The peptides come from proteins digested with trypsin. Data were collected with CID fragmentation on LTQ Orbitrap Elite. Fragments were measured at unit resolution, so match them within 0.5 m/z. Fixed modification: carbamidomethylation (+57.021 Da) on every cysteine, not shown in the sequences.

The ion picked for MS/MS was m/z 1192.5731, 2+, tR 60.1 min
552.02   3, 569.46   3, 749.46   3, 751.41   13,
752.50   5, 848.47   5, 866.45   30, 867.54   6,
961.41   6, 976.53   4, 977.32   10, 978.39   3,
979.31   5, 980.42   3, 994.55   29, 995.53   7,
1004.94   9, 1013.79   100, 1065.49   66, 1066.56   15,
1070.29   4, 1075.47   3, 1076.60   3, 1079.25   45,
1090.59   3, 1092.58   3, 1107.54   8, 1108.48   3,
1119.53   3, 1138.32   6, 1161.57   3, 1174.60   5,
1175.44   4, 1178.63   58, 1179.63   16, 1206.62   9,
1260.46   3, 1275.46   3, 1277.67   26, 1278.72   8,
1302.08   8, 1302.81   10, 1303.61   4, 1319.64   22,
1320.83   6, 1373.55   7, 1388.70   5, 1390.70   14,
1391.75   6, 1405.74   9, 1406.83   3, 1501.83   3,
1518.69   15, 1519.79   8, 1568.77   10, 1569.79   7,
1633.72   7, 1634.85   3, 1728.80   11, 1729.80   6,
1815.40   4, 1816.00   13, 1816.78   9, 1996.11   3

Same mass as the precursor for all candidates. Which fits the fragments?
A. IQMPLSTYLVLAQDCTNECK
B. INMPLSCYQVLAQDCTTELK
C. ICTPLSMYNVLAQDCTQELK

(B)
Number of matched b and y ions: 0 for A, 21 for B and 3 for C.

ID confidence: 0.99
Ion assignments:
- b5, 569.46
- y6, 751.41
- y6 M+1, 752.50
- y7-H2O, 848.47
- y7, 866.45
- y7 M+1, 867.54
- b8-H2O, 961.41
- y8-H2O, 976.53
- y8, 994.55
- y8 M+1, 995.53
- y17^2+, 1013.79
- y9, 1065.49
- y9 M+1, 1066.56
- y18^2+, 1079.25
- b9-NH3, 1090.59
- b9, 1107.54
- b9 M+1, 1108.48
- y10-NH3, 1161.57
- y10, 1178.63
- y10 M+1, 1179.63
- b10, 1206.62
- y11, 1277.67
- y11 M+1, 1278.72
- b11, 1319.64
- b11 M+1, 1320.83
- y12-NH3, 1388.70
- b12, 1390.70
- b12 M+1, 1391.75
- y12, 1405.74
- y12 M+1, 1406.83
- b13-NH3, 1501.83
- b13, 1518.69
- b13 M+1, 1519.79
- y13, 1568.77
- y13 M+1, 1569.79
- b14, 1633.72
- b14 M+1, 1634.85
- y14, 1728.80
- y14 M+1, 1729.80
- y15, 1816.00